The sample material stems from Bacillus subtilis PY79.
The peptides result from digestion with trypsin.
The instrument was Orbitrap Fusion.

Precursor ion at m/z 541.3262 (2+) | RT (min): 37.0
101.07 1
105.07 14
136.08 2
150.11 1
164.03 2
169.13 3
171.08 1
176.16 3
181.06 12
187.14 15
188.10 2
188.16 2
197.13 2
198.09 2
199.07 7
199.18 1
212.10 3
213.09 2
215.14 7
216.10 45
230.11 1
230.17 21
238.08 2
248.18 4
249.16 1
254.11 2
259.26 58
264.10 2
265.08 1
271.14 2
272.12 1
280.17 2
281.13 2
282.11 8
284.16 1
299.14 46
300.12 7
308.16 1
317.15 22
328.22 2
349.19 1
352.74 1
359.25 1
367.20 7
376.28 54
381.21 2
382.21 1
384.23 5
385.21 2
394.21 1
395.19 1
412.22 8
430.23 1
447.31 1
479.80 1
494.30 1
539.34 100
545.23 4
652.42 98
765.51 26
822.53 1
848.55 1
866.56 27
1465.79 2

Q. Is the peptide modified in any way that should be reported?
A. Yes. On the peptide: a TMT 6/10/11-plex tag on K7.

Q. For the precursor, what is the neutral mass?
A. 1080.638 Da, calculated as (m/z − 1.00728) × 2.

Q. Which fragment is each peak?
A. 376.28 -> y1 | 539.34 -> y2 | 652.42 -> y3 | 765.51 -> y4 | 866.56 -> y5 | 216.10 -> b2 | 317.15 -> b3 | 430.23 -> b4 | 359.25 -> y1-NH3 | 848.55 -> y5-H2O | 198.09 -> b2-H2O | 199.07 -> b2-NH3 | 299.14 -> b3-H2O | 300.12 -> b3-NH3 | 412.22 -> b4-H2O | 188.10 -> a2 | 187.14 -> internal TI-CO | 197.13 -> internal TI-H2O | 212.10 -> internal QT-H2O | 215.14 -> internal TI | 230.11 -> internal QT | 328.22 -> internal TIL | 101.07 -> imm Q | 136.08 -> imm Y | 230.17 -> tag ion

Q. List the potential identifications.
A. SQTILYK[+229.1629]
Confidence: 99%
Other candidates: none close

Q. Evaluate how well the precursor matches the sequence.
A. Calculated m/z 541.3264 implies an error of -0.3 ppm.

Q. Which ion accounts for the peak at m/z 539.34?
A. That's y2 at m/z 539.34, in other words the last 2 residues (YK), charge 1+.

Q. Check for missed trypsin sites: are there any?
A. No, none.